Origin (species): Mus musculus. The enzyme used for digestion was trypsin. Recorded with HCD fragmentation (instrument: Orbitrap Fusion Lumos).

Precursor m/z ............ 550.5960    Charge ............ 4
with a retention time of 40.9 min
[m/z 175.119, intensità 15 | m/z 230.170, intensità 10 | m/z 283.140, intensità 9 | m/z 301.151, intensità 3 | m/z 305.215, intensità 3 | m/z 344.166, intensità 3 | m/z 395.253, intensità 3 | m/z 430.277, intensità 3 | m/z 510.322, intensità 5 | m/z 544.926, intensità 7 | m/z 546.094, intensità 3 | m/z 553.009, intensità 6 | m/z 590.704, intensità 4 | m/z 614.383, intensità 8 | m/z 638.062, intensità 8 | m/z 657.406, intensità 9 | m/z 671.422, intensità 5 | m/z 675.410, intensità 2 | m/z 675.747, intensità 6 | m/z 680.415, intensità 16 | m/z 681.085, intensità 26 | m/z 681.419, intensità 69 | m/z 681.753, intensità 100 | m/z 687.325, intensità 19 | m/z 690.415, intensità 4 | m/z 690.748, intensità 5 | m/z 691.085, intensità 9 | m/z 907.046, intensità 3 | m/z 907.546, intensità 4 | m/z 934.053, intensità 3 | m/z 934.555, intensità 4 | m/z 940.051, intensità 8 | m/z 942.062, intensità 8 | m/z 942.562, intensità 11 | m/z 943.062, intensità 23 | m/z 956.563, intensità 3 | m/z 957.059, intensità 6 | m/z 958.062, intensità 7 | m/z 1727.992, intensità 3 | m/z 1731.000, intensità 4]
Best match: [TMTpro]-EK[TMTpro]TK[TMTpro]EQLAALR
Confidence: 90%
Modifications: a TMTpro tag on the N-terminus, a TMTpro tag on K2 and a TMTpro tag on K4; Molecular formula: C79[13C]21H174N20[15N]6O27; Calculated mass: 2198.3568 Da; Bond coverage: 6 of 10; Taxon: Mus musculus
Labelled peaks:
[m/z 175.119, intensità 15 = y(1) | m/z 230.170, intensità 10 = n/a | m/z 283.140, intensità 9 = n/a | m/z 301.151, intensità 3 = n/a | m/z 305.215, intensità 3 = cleaved tag | m/z 344.166, intensità 3 = n/a | m/z 395.253, intensità 3 = n/a | m/z 430.277, intensità 3 = y(4) | m/z 510.322, intensità 5 = b(5)^3+ | m/z 544.926, intensità 7 = n/a | m/z 546.094, intensità 3 = parent-18^4+ | m/z 553.009, intensità 6 = b(6)^3+ | m/z 590.704, intensità 4 = b(7)^3+ | m/z 614.383, intensità 8 = b(8)^3+ | m/z 638.062, intensità 8 = b(9)^3+ | m/z 657.406, intensità 9 = n/a | m/z 671.422, intensità 5 = y(6) | m/z 675.410, intensità 2 = n/a | m/z 675.747, intensità 6 = n/a | m/z 680.415, intensità 16 = n/a | m/z 681.085, intensità 26 = n/a | m/z 681.419, intensità 69 = n/a | m/z 681.753, intensità 100 = n/a | m/z 687.325, intensità 19 = n/a | m/z 690.415, intensità 4 = n/a | m/z 690.748, intensità 5 = n/a | m/z 691.085, intensità 9 = n/a | m/z 907.046, intensità 3 = n/a | m/z 907.546, intensità 4 = n/a | m/z 934.053, intensità 3 = n/a | m/z 934.555, intensità 4 = n/a | m/z 940.051, intensità 8 = n/a | m/z 942.062, intensità 8 = n/a | m/z 942.562, intensità 11 = n/a | m/z 943.062, intensità 23 = n/a | m/z 956.563, intensità 3 = n/a | m/z 957.059, intensità 6 = n/a | m/z 958.062, intensità 7 = n/a | m/z 1727.992, intensità 3 = n/a | m/z 1731.000, intensità 4 = n/a]